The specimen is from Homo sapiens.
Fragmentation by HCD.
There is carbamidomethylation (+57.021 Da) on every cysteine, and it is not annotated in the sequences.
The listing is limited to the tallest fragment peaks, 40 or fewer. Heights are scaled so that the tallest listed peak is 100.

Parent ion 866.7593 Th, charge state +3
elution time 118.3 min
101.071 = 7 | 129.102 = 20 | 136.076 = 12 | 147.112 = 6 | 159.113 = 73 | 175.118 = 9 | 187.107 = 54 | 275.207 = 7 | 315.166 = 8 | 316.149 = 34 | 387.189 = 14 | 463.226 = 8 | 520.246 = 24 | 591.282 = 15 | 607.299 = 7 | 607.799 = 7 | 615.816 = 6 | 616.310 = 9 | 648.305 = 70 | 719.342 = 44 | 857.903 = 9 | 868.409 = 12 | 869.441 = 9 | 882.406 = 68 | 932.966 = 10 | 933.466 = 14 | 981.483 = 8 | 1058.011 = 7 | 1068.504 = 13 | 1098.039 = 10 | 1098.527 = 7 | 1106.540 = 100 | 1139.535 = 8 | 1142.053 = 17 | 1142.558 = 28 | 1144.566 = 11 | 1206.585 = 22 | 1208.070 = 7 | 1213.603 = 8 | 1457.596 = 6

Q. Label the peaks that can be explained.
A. 136.08 Y immonium | 159.11 a2 | 175.12 y1 | 187.11 b2 | 316.15 b3 | 387.19 b4 | 463.23 y5 | 520.25 y6 | 591.28 y7 | 648.31 y8 | 719.34 y9 | 882.41 y10 | 932.97 y21 2+ | 933.47 y21 2+ isotope | 981.48 y11 | 1058.01 y23 2+ | 1068.50 y12 | 1098.53 b11-NH3 | 1106.54 y24 2+ | 1139.54 y13 | 1142.05 y25 2+ | 1142.56 y25 2+ isotope | 1206.59 y26 2+

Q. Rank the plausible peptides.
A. SVQ[+0.9840]APSYGARPVSSAASVYAGAGGSGSR
Probability correct: 0.99

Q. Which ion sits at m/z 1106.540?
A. m/z 1106.540 = y24 2+; the last 24 residues (PSYGARPVSSAASVYAGAGGSGSR), charge 2+.